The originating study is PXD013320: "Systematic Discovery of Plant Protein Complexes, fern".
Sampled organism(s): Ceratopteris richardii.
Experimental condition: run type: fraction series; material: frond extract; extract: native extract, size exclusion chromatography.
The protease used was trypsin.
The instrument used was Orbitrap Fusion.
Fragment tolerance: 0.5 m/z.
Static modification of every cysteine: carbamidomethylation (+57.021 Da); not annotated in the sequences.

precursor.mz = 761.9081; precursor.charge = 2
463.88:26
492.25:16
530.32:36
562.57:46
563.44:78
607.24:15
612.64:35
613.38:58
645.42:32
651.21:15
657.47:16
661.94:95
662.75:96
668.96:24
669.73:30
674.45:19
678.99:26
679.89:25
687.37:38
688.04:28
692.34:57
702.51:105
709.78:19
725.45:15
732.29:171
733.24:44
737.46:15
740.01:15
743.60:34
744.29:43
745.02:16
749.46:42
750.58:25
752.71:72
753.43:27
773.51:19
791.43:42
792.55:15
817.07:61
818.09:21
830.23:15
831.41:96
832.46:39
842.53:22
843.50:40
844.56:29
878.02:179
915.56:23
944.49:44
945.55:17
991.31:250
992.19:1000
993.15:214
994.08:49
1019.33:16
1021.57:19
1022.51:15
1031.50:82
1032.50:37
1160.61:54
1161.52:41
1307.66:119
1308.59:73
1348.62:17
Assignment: SKFESLVSDLIER, secure, 99%
Mods: none
Monoisotopic mass: 1521.8039 Da
Mass error: -1.5 ppm
Explained intensity: 24%
Bonds covered: 8 of 12
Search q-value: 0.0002
Protein match: Uncharacterized protein (KP509_08G030000, A0A8T2UF86)
Protein's organism: Ceratopteris richardii
Neutral mass: 1521.802 Da
Peak identities:
530.32 y4
692.34 b6
732.29 y6
733.24 y6 isotope
791.43 b7
792.55 b7 isotope
831.41 y7
832.46 y7 isotope
944.49 y8
945.55 y8 isotope
1031.50 y9
1032.50 y9 isotope
1160.61 y10
1161.52 y10 isotope
1307.66 y11
1308.59 y11 isotope
1348.62 b12